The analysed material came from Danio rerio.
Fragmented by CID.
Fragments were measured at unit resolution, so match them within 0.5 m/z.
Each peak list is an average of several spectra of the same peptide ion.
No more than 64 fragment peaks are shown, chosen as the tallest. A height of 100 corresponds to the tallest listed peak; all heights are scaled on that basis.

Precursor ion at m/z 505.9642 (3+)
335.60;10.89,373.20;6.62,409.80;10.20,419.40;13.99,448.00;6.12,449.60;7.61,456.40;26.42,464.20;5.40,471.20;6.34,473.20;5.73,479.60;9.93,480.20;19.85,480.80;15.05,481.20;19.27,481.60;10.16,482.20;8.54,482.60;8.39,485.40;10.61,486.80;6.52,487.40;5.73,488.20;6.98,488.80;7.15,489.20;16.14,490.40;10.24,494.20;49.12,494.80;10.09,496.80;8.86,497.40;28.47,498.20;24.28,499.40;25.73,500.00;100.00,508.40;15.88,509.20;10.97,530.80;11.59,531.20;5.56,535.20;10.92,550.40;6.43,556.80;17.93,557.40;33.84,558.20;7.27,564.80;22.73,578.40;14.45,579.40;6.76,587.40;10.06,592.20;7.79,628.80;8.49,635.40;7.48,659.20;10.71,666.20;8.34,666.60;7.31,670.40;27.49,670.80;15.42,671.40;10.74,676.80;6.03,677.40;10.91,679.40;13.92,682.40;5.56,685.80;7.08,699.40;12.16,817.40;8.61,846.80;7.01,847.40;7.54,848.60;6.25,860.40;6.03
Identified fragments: {"y4+": 456.40, "y5+": 557.40, "y6+": 670.40, "y11++": 587.40, "y13++": 679.40, "b6+": 499.40, "b8+": 699.40, "b11++": 530.80, "b13++": 628.80, "precursor-H2O+++": 500.00}
Match: GTALGVAEFLTPVLK
Match probability: 0.99
PTMs: none
Formula: C71H118N16O20
Share of listed intensity explained: 31%
Protein: Ubiquitin-like-conjugating enzyme ATG3 (atg3, Q6PFS7)
Species: Danio rerio
Residues whose order the peaks leave open: G1-T2, A3-L4, G5-V6, A7-E8, P12-V13, L14-K15